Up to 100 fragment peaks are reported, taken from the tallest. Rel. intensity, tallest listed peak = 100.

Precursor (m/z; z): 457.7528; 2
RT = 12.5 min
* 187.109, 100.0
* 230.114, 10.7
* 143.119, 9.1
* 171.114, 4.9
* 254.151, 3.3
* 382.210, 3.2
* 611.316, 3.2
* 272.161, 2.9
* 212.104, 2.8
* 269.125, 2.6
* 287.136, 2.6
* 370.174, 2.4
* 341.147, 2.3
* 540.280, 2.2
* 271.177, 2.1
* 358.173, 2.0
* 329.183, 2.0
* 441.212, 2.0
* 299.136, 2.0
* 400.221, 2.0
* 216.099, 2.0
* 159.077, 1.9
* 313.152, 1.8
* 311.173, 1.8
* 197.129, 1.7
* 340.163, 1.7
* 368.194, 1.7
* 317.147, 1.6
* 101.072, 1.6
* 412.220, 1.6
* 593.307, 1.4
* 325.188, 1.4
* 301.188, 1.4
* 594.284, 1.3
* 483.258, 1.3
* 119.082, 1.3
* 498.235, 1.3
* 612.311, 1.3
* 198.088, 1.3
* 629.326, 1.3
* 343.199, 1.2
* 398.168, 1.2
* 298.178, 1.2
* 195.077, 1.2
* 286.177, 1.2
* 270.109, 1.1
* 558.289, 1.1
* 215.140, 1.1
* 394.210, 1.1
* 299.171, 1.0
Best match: GLTQSAAVPA 0.99
Modified residues: none | Error: +4.5 ppm | Explained intensity: 84% | Backbone bonds with an ion: 6 of 9 | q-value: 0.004 | Protein's organism: Dolichospermum flos-aquae | Cleavage: one end was not made by the enzyme
Peak annotations: y(2) at 187.109 | y(3) at 286.177 | b(2) at 171.114 | b(3) at 272.161 | b(4) at 400.221 | b(6) at 558.289 | b(7) at 629.326 | b(3)-H2O at 254.151 | b(4)-H2O at 382.210 | b(6)-H2O at 540.280 | b(7)-H2O at 611.316 | a(2) at 143.119 | internal SA at 159.077 | internal VP at 197.129 | internal QS-H2O at 198.088 | internal TQ-H2O at 212.104 | internal LT at 215.140 | internal QS at 216.099 | internal TQ at 230.114 | internal QSA-H2O at 269.125 | internal QSA at 287.136 | internal TQS-H2O at 299.136 | internal TQS at 317.147 | internal LTQ-H2O at 325.188 | internal SAAV at 329.183 | internal LTQ at 343.199 | internal QSAA at 358.173 | immonium Q at 101.072

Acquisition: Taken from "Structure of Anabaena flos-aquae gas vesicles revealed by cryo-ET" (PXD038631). The origin of the sample is Dolichospermum flos-aquae 04-10. Cross-linking mass spectrometry of purified native gas vesicles from Anabaena flos-aquae, used to support a cryo-electron tomography structure of the gas vesicle shell. Two runs, one per cross-linker (BS3 or DSSO). The sample: material: purified gas vesicles; treatment: cross-linker DSSO. Proteins were cut into peptides with trypsin. Setup: Q Exactive HF, HCD.